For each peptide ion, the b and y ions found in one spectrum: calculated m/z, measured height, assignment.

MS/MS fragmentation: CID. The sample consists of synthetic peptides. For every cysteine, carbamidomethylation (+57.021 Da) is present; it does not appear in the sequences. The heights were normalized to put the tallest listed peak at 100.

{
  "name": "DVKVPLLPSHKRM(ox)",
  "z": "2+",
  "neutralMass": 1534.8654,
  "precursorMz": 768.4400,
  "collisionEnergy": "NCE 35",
  "mz": [215.103, 322.154, 343.198, 383.247, 386.200, 442.266, 450.249, 475.289, 499.284, 539.319, 543.819, 547.811, 587.308, 597.345, 652.403, 661.392, 674.340, 685.917, 710.927, 765.487, 771.393, 862.540, 884.477, 949.572, 997.561, 1086.631, 1094.614, 1193.682, 1214.726, 1321.777, 1370.827, 1420.846],
  "y": [1, 1, 5, 1, 2, 38, 1, 1, 2, 1, 1, 13, 2, 7, 6, 7, 2, 14, 56, 1, 3, 1, 5, 1, 3, 2, 100, 6, 1, 1, 1, 1],
  "annotation": ["b2", "y2", "b3", "b7^2", "y6^2", "b4", "y3", "b9^2", "y8^2", "b5", "b10^2", "y9^2", "y4", "y10^2", "b6", "y11^2", "y5", "b12^2", "y12^2", "b7", "y6", "b8", "y7", "b9", "y8", "b10", "y9", "y10", "b11", "y11", "b12", "y12"]
}

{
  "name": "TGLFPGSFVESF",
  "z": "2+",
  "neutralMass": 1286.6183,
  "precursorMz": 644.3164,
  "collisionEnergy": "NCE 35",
  "mz": [253.118, 272.160, 382.161, 419.229, 481.229, 516.282, 573.303, 628.298, 660.335, 715.330, 772.351, 807.404, 869.404, 906.472, 1016.472, 1035.515, 1122.547, 1129.556],
  "y": [1, 24, 4, 57, 4, 3, 11, 14, 2, 2, 5, 10, 100, 18, 15, 3, 1, 3],
  "annotation": ["y2", "b3", "y3", "b4", "y4", "b5", "b6", "y5", "b7", "y6", "y7", "b8", "y8", "b9", "y9", "b10", "b11", "y10"]
}

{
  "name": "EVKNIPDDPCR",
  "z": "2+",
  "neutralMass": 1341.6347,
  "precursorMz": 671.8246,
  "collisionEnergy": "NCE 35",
  "mz": [229.118, 335.150, 341.200, 357.213, 380.158, 432.202, 456.227, 471.256, 547.229, 584.340, 607.303, 759.309, 796.420, 872.393, 911.447, 986.436, 1008.500, 1168.530, 1213.599],
  "y": [3, 4, 20, 7, 4, 21, 27, 5, 25, 13, 100, 23, 3, 6, 8, 7, 1, 10, 6],
  "annotation": ["b2", "y2", "b6^2", "b3", "y6^2", "y3", "b8^2", "b4", "y4", "b5", "y10^2", "y6", "b7", "y7", "b8", "y8", "b9", "b10", "y10"]
}

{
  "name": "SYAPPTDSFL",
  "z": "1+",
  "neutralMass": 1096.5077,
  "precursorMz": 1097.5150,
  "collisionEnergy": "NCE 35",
  "mz": [322.140, 366.202, 419.193, 481.229, 516.245, 582.277, 617.293, 679.330, 732.320, 776.383, 819.352, 847.420, 966.420, 1010.483],
  "y": [1, 1, 1, 1, 1, 1, 1, 2, 3, 100, 4, 19, 13, 1],
  "annotation": ["b3", "y3", "b4", "y4", "b5", "y5", "b6", "y6", "b7", "y7", "b8", "y8", "b9", "y9"]
}

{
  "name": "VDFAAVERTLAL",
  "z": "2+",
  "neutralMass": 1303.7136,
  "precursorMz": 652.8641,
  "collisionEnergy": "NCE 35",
  "mz": [203.139, 215.103, 316.223, 362.171, 401.245, 417.271, 433.208, 444.732, 472.282, 495.256, 504.245, 545.816, 551.798, 573.372, 587.317, 603.314, 603.330, 702.414, 732.356, 801.483, 872.520, 888.457, 943.557, 989.505, 1090.625, 1102.589, 1173.626, 1205.652],
  "y": [9, 1, 2, 3, 1, 3, 5, 1, 2, 8, 13, 7, 21, 24, 100, 14, 14, 25, 7, 22, 13, 12, 6, 13, 2, 54, 7, 1],
  "annotation": ["y2", "b2", "y3", "b3", "y7^2", "y4", "b4", "b8^2", "y9^2", "b9^2", "b5", "y10^2", "b10^2", "y5", "b11^2", "b6", "y11^2", "y6", "b7", "y7", "y8", "b8", "y9", "b9", "y10", "b10", "b11", "y11"]
}

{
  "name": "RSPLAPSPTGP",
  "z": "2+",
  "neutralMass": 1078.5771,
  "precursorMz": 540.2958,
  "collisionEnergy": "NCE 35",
  "mz": [173.092, 244.140, 263.161, 274.140, 341.193, 355.203, 371.193, 403.730, 454.253, 454.277, 458.225, 482.764, 525.314, 555.277, 622.367, 626.314, 709.399, 739.398, 806.452, 836.451, 907.500, 923.483, 964.521],
  "y": [8, 4, 1, 1, 1, 2, 47, 1, 23, 23, 6, 33, 100, 86, 4, 17, 55, 1, 1, 8, 21, 1, 21],
  "annotation": ["y2", "b2", "b5^2", "y3", "b3", "b7^2", "y4", "b8^2", "b9^2", "b4", "y5", "b10^2", "b5", "y6", "b6", "y7", "b7", "y8", "b8", "y9", "b9", "y10", "b10"]
}

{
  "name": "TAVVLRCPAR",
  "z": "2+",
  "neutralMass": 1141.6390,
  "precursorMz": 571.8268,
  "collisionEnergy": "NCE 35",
  "mz": [173.092, 175.119, 246.156, 272.160, 320.711, 330.174, 343.209, 371.229, 436.250, 449.252, 484.313, 485.784, 503.239, 521.303, 640.414, 659.341, 772.425, 800.445, 871.493, 897.497, 968.535, 970.561],
  "y": [15, 38, 2, 43, 1, 6, 29, 15, 17, 2, 10, 24, 58, 9, 31, 12, 14, 18, 15, 5, 100, 6],
  "annotation": ["b2", "y1", "y2", "b3", "b6^2", "y5^2", "y3", "b4", "y7^2", "b8^2", "b5", "y8^2", "y4", "y9^2", "b6", "y5", "y6", "b7", "y7", "b8", "b9", "y8"]
}

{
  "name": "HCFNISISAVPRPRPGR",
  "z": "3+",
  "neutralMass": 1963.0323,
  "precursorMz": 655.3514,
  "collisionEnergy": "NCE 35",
  "mz": [223.086, 232.140, 243.151, 280.108, 291.677, 298.097, 329.193, 380.166, 418.254, 436.708, 445.165, 467.788, 480.224, 485.294, 503.307, 515.742, 546.823, 559.208, 565.277, 582.347, 603.365, 613.803, 646.881, 672.292, 691.854, 703.423, 738.448, 740.380, 759.324, 760.444, 818.430, 833.979, 866.957, 872.408, 895.468, 913.994, 934.569, 959.440, 1005.606, 1030.477, 1092.638, 1129.546, 1205.723, 1226.599, 1292.755],
  "y": [1, 1, 1, 2, 1, 13, 1, 1, 1, 1, 2, 1, 1, 1, 1, 1, 3, 2, 1, 1, 48, 1, 18, 2, 1, 8, 1, 1, 1, 24, 3, 100, 1, 1, 5, 82, 1, 1, 1, 1, 1, 1, 1, 1, 1],
  "annotation": ["b3^2", "y2", "y4^2", "b4^2", "y5^2", "b2", "y3", "b6^2", "y7^2", "b7^2", "b3", "y8^2", "b8^2", "y4", "y9^2", "b9^2", "y10^2", "b4", "b10^2", "y5", "y11^2", "b11^2", "y12^2", "b5", "b12^2", "y13^2", "y6", "b13^2", "b6", "y14^2", "b14^2", "y15^2", "b15^2", "b7", "b16^2", "y16^2", "y8", "b8", "y9", "b9", "y10", "b10", "y11", "b11", "y12"]
}